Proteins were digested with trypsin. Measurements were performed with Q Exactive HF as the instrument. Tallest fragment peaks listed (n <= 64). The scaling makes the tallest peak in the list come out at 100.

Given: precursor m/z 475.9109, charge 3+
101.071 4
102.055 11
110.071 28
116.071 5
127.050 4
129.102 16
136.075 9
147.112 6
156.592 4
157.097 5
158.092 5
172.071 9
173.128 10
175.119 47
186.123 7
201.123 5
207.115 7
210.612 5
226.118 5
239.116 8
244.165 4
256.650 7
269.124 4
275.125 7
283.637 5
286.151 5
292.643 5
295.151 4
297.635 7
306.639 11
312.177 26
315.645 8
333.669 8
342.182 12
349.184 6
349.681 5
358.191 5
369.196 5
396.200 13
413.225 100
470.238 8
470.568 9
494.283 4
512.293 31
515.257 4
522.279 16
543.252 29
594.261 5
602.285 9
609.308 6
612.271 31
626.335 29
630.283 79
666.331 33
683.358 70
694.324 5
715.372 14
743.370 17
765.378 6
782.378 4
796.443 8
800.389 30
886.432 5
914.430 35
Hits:
* ERQESLGNVTHR (99%)
Mods: none
Molecular formula: C57H96N22O21
Bond coverage: 9 of 11
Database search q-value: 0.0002
Precursor neutral mass: 1424.711 Da
Order not shown by the fragments: E1-R2, Q3-E4
Peak assignments:
101.071 4 imm(Q)
102.055 11 a1
110.071 28 imm(H)
116.071 5 ?
127.050 4 ?
129.102 16 ?
136.075 9 ?
147.112 6 ?
156.592 4 y2 2+
157.097 5 ?
158.092 5 y1-NH3
172.071 9 GN internal
173.128 10 SL-CO internal
175.119 47 y1
186.123 7 ?
201.123 5 SL internal
207.115 7 y3 2+
210.612 5 ?
226.118 5 ?
239.116 8 ?
244.165 4 ?
256.650 7 y4 2+
269.124 4 b2-NH3
275.125 7 ?
283.637 5 ?
286.151 5 b2
292.643 5 ?
295.151 4 y2-NH3
297.635 7 ?
306.639 11 b5-H2O 2+
312.177 26 y2
315.645 8 b5 2+
333.669 8 y6-NH3 2+
342.182 12 y6 2+
349.184 6 ?
349.681 5 ?
358.191 5 ?
369.196 5 ?
396.200 13 b3-H2O
413.225 100 y3
470.238 8 precursor-NH3 3+
470.568 9 precursor-NH3 3+ 13C
494.283 4 y4-H2O
512.293 31 y4
515.257 4 a4
522.279 16 ?
543.252 29 b4
594.261 5 ?
602.285 9 a5
609.308 6 y5-NH3
612.271 31 b5-H2O
626.335 29 y5
630.283 79 b5
666.331 33 y6-NH3
683.358 70 y6
694.324 5 ?
715.372 14 a6
743.370 17 b6
765.378 6 ?
782.378 4 b7-H2O
796.443 8 y7
800.389 30 b7
886.432 5 a8
914.430 35 b8